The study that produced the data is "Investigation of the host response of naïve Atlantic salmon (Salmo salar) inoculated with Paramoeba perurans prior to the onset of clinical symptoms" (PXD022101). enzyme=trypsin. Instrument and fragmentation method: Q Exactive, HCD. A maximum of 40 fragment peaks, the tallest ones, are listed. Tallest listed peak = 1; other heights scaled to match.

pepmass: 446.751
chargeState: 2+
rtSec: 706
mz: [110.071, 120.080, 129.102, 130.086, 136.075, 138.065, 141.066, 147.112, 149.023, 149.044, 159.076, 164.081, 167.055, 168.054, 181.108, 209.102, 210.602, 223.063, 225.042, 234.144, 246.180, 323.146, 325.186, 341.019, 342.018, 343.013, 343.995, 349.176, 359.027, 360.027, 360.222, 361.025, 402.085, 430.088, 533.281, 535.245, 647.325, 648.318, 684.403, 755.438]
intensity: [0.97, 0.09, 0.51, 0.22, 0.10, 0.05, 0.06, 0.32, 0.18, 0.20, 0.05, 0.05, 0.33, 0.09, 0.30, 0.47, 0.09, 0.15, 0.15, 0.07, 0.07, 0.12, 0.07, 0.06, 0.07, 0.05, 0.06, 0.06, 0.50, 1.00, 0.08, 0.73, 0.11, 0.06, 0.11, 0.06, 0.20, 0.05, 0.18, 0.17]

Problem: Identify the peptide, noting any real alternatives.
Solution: HAGGPLNVK
Estimated confidence: high, 99%

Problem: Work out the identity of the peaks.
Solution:
147.112  y1+
246.180  y2+
360.222  y3+
684.403  y7+
755.438  y8+
209.102  b2+
323.146  b4+
210.602  b5++
533.281  b6+
647.325  b7+
129.102  y1-H2O+
130.086  y1-NH3+
181.108  a2+
325.186  PLN internal
110.071  H immonium

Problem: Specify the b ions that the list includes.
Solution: b2, b4, b5, b6 and b7.